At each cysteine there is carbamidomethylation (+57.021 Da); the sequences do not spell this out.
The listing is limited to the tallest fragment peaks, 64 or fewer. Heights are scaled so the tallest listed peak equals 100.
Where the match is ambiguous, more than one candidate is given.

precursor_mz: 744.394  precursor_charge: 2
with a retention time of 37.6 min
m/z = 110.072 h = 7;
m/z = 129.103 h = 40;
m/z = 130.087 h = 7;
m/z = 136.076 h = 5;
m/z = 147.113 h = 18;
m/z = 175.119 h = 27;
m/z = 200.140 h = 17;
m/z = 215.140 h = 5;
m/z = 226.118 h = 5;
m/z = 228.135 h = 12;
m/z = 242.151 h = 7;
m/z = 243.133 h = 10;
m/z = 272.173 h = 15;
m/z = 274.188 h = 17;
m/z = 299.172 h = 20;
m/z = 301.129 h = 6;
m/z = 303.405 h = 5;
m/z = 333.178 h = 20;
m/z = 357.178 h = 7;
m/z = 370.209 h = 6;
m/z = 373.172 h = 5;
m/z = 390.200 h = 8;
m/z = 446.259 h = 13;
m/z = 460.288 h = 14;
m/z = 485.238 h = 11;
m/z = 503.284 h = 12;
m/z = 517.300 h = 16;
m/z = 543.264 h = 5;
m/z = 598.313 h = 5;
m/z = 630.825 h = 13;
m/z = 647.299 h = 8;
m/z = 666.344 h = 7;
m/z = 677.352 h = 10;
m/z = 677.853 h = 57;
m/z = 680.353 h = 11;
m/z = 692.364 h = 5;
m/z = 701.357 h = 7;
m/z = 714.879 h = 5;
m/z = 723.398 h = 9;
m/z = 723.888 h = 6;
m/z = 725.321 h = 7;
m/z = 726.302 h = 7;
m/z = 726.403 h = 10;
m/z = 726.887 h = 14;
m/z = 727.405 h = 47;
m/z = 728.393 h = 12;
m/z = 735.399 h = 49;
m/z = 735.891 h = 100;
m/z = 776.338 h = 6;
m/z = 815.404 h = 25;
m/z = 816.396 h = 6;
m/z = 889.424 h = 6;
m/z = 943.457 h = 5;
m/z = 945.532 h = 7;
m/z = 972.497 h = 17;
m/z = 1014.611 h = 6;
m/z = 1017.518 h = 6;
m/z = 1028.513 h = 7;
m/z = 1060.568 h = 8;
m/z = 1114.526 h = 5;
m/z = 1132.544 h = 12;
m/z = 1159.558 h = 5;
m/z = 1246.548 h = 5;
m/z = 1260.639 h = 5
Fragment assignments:
129.10 y1-H2O
147.11 y1
200.14 a2
630.83 y10++
228.14 b2
1132.54 y9
647.30 y5
130.09 y1-NH3
776.34 y6
1017.52 y8
889.42 y7
1114.53 y9-H2O
1260.64 y10
First choice: NIKDKLENEQEK - good, 90%
Molecular formula: C62H106N18O24
Calculated monoisotopic mass: 1486.7627 Da
Explained intensity: 18%
Backbone bonds with an ion: 7 of 11
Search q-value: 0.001
Source protein: PHD finger protein 14 (PHF14, O94880)

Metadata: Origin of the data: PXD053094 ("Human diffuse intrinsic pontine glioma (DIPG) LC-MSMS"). This sample is of Homo sapiens origin. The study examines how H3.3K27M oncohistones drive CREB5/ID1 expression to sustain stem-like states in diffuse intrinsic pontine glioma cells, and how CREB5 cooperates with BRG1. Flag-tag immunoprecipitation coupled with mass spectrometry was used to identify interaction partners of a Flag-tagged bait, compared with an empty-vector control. Conditions of this sample: material: anti-Flag immunoprecipitate from whole-cell lysate; extract: Flag affinity pull-down, SDS-PAGE gel bands. The proteins underwent trypsin digestion. Measured on Q Exactive HF (HCD).